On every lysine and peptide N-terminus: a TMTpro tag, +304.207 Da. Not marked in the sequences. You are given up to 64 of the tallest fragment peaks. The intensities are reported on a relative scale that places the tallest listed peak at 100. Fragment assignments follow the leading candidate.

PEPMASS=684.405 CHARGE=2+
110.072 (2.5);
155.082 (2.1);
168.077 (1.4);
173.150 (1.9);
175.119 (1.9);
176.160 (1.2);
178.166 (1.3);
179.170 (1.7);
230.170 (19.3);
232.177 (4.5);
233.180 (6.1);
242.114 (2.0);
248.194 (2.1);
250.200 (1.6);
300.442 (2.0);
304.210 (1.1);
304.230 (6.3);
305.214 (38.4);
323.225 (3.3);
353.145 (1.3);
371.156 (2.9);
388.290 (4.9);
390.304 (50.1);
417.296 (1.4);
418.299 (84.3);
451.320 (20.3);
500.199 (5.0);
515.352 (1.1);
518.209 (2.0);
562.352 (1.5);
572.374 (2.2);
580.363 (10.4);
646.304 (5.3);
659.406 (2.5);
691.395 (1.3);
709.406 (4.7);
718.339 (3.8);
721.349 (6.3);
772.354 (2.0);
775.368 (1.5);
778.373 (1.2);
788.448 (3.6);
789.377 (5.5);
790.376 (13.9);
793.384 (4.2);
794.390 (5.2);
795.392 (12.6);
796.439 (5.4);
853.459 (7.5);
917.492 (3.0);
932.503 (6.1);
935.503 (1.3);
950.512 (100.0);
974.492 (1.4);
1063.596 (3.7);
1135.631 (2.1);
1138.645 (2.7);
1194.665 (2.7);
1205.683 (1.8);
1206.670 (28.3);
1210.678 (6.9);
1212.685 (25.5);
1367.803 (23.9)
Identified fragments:
155.082 internal PG
242.114 internal PGS
305.214 cleaved tag
371.156 internal PGSE
390.304 a1
418.299 b1
451.320 y1
500.199 internal PGSEE
515.352 b2
562.352 y2-H2O
572.374 b3
580.363 y2
659.406 b4
691.395 y3-H2O
709.406 y3
788.448 b5
796.439 y4
853.459 y5
917.492 b6
932.503 y6-H2O
950.512 y6
1367.803 precursor
Sequences that fit:
* LPGSEEK | firm
Modifications: only the fixed ones
Calculated mass: 1366.7953 Da
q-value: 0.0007
Protein match: Xin actin-binding repeat-containing protein 2 (XIRP2, A4UGR9)
Species: Homo sapiens

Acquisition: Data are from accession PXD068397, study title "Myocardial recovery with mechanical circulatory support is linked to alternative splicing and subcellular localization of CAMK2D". Sample species: Homo sapiens. The digestion used trypsin. For these measurements the instrument was Q Exactive HF-X. The software merged each recognised isotope cluster into one peak at charge 1.